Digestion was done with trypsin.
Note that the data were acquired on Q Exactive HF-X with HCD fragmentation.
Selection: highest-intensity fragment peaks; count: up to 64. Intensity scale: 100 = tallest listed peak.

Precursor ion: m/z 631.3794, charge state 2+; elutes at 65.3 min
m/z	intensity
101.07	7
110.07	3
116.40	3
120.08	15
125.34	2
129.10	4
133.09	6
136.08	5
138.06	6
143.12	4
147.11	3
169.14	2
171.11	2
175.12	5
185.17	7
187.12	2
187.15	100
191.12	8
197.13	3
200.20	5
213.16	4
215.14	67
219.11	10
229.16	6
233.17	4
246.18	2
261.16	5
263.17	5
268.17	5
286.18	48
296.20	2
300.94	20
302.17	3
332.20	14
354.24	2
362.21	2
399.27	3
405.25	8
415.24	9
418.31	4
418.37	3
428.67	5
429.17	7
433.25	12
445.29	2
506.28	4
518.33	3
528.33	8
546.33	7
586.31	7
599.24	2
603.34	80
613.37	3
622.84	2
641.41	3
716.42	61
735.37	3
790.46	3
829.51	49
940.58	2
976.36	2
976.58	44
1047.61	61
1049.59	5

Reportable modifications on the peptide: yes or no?
No, there is none to report.

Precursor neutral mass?
M = (m/z − 1.00728) × 2 = 1260.744 Da.

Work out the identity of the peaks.
175.12: y1 +R
506.28: y4 +MLS
603.34: y5 +P
302.17: y5++
716.42: y6 +L
829.51: y7 +I
976.58: y8 +F
1047.61: y9 +A
215.14: b2 +TL
286.18: b3 +A
433.25: b4 +F
546.33: b5 +I
586.31: y5-NH3
197.13: b2-H2O
268.17: b3-H2O
415.24: b4-H2O
528.33: b5-H2O
641.41: b6-H2O
187.15: a2
405.25: a4
191.12: internal AF-CO
219.11: internal AF
233.17: internal FI-CO
261.16: internal FI
332.20: internal LAF
445.29: internal LAFI
120.08: imm F

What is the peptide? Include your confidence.
  TLAFILPMLSR	99%

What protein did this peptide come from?
DEAD/DEAH box helicase (KII88_08825, A0AB35G1P2, Leuconostoc gelidum), residues 46 to 56; the same sequence is also encoded elsewhere (other genes: 2).